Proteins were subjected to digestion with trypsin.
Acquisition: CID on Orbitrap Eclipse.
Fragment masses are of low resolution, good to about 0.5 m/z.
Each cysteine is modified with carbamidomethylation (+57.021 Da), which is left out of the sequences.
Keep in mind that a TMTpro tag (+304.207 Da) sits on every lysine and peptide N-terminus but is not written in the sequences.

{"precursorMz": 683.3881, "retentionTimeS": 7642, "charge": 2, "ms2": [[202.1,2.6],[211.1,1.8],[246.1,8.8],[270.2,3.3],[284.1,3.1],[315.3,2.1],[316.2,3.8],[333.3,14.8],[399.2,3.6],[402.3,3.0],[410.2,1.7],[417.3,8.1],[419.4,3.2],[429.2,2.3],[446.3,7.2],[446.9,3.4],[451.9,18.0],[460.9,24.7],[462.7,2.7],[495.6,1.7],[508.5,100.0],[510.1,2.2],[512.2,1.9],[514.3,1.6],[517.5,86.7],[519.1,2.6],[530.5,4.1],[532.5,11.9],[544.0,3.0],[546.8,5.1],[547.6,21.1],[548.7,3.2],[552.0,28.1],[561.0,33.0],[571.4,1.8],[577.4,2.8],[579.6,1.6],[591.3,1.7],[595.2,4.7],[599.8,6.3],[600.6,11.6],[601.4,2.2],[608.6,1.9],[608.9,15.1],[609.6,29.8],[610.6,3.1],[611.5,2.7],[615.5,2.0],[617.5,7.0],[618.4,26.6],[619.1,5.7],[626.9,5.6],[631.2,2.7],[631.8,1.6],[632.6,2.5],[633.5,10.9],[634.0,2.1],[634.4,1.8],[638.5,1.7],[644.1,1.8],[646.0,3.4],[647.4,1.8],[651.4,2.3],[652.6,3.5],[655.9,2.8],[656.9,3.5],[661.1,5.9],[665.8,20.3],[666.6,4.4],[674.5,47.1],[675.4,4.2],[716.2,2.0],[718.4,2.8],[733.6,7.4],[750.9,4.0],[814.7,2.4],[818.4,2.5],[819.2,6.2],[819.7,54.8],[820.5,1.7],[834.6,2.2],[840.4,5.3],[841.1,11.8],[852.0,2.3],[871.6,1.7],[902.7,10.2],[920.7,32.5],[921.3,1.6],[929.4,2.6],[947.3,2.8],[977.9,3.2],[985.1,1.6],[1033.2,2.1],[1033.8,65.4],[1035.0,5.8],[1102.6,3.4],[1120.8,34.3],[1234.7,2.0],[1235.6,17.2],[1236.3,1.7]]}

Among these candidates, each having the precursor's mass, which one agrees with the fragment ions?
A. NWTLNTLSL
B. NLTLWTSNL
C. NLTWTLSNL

C.

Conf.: 0.99
Peaks accounted for:
* 1033.8 = b6
* 819.7 = b4
* 674.5 = prec-H2O++
* 1120.8 = b7
* 920.7 = b5
* 547.6 = y5
* 333.3 = y3
* 532.5 = b2
* 633.5 = b3
* 902.7 = b5-H2O
* 246.1 = y2
* 733.6 = y6
* 446.3 = y4
* 530.5 = y5-NH3
* 419.4 = b1
* 548.7 = y5 iso1
* 834.6 = y7
* 315.3 = y3-H2O
* 1234.7 = b8
* 615.5 = b3-H2O
* 820.5 = b4 iso1